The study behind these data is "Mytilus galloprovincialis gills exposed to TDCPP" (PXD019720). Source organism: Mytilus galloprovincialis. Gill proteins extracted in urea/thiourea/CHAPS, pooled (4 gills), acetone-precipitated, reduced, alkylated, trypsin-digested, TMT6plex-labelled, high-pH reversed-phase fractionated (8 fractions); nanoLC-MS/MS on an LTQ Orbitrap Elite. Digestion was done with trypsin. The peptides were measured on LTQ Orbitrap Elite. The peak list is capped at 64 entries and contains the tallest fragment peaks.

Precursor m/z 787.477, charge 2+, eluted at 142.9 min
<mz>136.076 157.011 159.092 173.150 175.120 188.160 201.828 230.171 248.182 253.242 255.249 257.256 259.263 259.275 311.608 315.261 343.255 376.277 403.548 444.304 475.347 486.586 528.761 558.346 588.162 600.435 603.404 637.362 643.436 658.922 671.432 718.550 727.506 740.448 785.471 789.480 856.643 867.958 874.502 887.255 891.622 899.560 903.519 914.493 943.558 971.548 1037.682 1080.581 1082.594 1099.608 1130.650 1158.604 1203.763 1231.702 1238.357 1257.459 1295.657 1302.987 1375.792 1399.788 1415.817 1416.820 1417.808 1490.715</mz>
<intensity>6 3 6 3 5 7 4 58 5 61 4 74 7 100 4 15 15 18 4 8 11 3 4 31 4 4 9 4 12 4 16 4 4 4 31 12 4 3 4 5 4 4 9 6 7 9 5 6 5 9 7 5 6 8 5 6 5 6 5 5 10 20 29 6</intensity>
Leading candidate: [+229.1629]-LTNINWQVK[+229.1629]
How sure: almost certain, 99%
Elemental formula: C67[13C]8H122N16[15N]2O18; Bonds covered: 8 of 8; Organism: Mytilus galloprovincialis; Measured neutral mass: 1572.939 Da
Fragment annotation: 159.092 [immonium W] | 230.171 [intact tag] | 315.261 [a1] | 343.255 [b1] | 376.277 [y1] | 444.304 [b2] | 475.347 [y2] | 558.346 [b3] | 603.404 [y3] | 643.436 [a4] | 671.432 [b4] | 785.471 [b5] | 789.480 [y4] | 903.519 [y5] | 943.558 [a6] | 971.548 [b6] | 1082.594 [b7-17] | 1099.608 [b7] | 1130.650 [y7] | 1231.702 [y8]